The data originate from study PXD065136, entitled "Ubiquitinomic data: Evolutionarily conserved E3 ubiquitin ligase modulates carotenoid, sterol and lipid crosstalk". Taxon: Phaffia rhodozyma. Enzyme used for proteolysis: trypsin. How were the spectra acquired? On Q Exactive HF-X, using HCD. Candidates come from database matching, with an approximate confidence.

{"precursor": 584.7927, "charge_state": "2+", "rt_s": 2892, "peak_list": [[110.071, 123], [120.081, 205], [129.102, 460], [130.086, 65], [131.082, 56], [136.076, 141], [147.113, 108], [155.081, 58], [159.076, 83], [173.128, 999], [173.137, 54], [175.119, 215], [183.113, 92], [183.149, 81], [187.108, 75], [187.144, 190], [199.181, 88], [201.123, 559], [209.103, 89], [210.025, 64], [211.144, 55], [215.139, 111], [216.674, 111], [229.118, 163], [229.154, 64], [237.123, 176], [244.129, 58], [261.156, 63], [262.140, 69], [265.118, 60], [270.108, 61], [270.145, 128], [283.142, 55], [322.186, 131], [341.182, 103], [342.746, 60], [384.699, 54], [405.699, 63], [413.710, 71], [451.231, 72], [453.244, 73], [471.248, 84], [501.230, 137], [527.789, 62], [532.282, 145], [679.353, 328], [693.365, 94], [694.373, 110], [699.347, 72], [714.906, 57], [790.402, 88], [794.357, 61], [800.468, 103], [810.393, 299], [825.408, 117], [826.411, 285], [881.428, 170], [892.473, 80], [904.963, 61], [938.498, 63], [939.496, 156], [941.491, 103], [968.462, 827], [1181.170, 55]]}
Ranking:
* SISAMFK[GG]DR	0.99
Elemental formula: C49H81N15O16S; Monoisotopic mass: 1167.5706 Da; Precursor error: +0.2 ppm; Explained intensity: 47%; Organism: Phaffia rhodozyma; Precursor neutral mass: 1167.571 Da; Order not shown by the fragments: S1-I2, K7-D8
Assigned peaks:
173.128	a2
968.462	y7
201.123	b2
679.353	y4
810.393	y5
175.119	y1
120.081	Imm-F
881.428	y6
532.282	y3
270.145	b3-H2O
341.182	b4-H2O
183.113	b2-H2O
159.076	internal SA
405.699	y5^2
131.082	internal SA-CO